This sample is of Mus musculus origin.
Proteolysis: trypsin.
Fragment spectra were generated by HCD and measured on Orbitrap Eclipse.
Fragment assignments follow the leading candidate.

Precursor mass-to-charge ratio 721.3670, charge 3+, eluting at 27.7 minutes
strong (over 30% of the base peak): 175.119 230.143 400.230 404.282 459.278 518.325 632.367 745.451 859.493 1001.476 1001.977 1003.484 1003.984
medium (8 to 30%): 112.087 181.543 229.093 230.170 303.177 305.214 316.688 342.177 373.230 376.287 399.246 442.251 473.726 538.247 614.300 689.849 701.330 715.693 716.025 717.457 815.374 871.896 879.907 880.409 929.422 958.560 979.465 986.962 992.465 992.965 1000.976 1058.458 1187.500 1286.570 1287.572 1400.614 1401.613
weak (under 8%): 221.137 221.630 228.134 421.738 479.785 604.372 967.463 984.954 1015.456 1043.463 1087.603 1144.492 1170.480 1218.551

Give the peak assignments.
  175.119 y1 +R
  459.278 y3 +QR
  230.143 y3(2+)
  473.726 y8(2+)
  538.247 y9(2+) +E
  879.907 y15(2+)
  404.282 b1 +[TMTpro]-V
  518.325 b2 +N
  632.367 b3 +N
  745.451 b4 +L
  859.493 b5 +N
  958.560 b6 +V
  1087.603 b7 +E
  442.251 y3-17
  221.630 y3-17(2+)
  614.300 y5-17
  701.330 y6-17
  815.374 y7-17
  929.422 y8-17
  1058.458 y9-17
  1187.500 y10-17
  1286.570 y11-17
  1400.614 y12-17
  376.287 a1
  604.372 a3
  717.457 a4
  715.693 prec-17(3+)
  228.134 internal NL
  229.093 internal NN
  342.177 internal NNL
  112.087 imm R-17
  305.214 whole tag
  716.025 prec-17(3+)+i
  880.409 y15(2+)+i
  1287.572 y11-17+i
  1401.613 y12-17+i

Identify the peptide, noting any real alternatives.
* [TMTpro]-VNNLNVEENNSGDQRR (99%)

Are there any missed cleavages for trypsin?
Count: 1. Location: after R15.

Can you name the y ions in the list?
y1, y3, y8, y9 and y15.

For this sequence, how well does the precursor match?
The theoretical m/z is 721.3672, which gives an error of -0.2 ppm.

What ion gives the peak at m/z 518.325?
m/z 518.325 = b2; the first 2 residues (VN), charge 1+.